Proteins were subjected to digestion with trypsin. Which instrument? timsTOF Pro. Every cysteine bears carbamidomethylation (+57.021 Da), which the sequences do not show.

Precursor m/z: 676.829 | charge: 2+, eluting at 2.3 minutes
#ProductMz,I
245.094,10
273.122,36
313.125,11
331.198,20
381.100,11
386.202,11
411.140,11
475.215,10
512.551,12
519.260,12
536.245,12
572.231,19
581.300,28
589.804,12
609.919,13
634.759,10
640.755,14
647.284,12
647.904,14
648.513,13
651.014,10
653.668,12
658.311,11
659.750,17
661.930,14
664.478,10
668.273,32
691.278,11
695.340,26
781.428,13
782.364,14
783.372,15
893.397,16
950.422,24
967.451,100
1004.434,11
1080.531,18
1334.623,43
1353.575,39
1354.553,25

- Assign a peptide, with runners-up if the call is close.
  1. TGNIGQSNYSPSK	confident, 99%

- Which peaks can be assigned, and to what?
  967.451 is y9 | 273.122 is b3 | 581.300 is y5 | 695.340 is y6 | 950.422 is y9-NH3 | 331.198 is y3 | 1080.531 is y10 | 893.397 is y8-NH3 | 782.364 is y7 | 386.202 is b4 | 1004.434 is b10-H2O | 658.311 is b7 | 475.215 is y9-H2O^2

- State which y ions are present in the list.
  y3, y5, y6, y7, y9 and y10.

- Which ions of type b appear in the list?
  b3, b4 and b7.

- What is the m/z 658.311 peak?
  The peak at m/z 658.311 is b7: the first 7 residues (TGNIGQS), charge 1+.